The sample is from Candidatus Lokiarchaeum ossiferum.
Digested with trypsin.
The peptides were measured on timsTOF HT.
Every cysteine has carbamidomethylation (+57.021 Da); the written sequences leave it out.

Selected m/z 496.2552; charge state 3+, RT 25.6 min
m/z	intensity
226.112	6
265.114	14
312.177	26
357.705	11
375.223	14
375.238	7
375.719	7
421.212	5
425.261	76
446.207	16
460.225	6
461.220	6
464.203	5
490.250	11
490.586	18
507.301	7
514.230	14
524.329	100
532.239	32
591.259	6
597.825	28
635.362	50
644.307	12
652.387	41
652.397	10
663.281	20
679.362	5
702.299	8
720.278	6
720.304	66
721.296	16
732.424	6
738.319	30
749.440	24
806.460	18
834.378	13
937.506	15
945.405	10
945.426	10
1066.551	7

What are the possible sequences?
EYKEMGPQVIHR
ID confidence: near certain, 99%

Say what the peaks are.
524.33 = y(4); 425.26 = y(3); 720.30 = b(6)-H2O; 635.36 = y(5)-NH3; 652.39 = y(5); 532.24 = b(4)-H2O; 738.32 = b(6); 597.83 = y(10)++; 312.18 = y(2); 749.44 = y(6); 663.28 = b(5)-H2O; 490.59 = p-NH3+++; 806.46 = y(7); 721.30 = b(6)-NH3; 446.21 = internal KEMG; 937.51 = y(8); 265.11 = a(2); 375.22 = y(6)++; 490.25 = p-H2O+++; 945.41 = b(8)-H2O; 507.30 = y(4)-NH3; 1066.55 = y(9); 732.42 = y(6)-NH3; 679.36 = y(11)++; 421.21 = b(3)

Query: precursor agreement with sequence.
Theory gives m/z 496.2539; the error is then +2.6 ppm.

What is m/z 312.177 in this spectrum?
m/z 312.177 is identified as y(2), representing the last 2 residues (HR), charge 1+.